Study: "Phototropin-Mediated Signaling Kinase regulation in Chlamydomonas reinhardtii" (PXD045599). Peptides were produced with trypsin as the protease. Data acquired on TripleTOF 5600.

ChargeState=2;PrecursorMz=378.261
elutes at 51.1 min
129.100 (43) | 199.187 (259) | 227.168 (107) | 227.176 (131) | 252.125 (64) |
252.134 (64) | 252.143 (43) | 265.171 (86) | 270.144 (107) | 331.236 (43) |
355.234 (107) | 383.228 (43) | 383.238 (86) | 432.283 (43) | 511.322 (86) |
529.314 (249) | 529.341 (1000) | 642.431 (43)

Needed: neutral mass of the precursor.
Neutral mass: 754.507 Da; formula: (m/z − 1.00728) × 2.

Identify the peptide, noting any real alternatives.
IIPTALK
Est. probability: 99%

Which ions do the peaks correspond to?
y5 (529.341), b2 (227.176), PTA internal (270.144), y5^2 (265.171), y5-H2O (511.322), PTA-H2O internal (252.134), y3 (331.236), IPTA internal (383.228), y4 (432.283), y6 (642.431)

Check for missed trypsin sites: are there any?
Count: 0.